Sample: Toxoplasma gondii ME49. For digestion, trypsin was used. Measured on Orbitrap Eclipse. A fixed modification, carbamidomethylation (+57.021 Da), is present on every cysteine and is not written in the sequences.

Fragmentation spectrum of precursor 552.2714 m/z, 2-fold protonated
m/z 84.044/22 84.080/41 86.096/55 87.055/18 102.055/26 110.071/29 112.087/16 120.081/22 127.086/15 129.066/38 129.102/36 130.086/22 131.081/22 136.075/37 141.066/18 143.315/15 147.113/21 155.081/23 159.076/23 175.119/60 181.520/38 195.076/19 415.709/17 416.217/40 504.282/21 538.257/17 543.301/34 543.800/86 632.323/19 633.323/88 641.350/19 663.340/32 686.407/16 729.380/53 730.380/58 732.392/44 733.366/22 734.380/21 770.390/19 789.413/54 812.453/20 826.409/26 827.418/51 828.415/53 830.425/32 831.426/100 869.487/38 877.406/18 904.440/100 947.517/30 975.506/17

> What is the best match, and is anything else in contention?
AGADGVESELR (confidence 99%)

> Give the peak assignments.
84.044 → imm(E-H2O)
86.096 → imm(L/I)
102.055 → imm(E)
112.087 → imm(R-NH3)
129.066 → b2
175.119 → y1
504.282 → y4
633.323 → y5
732.392 → y6
789.413 → y7
904.440 → y8

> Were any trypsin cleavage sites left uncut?
None.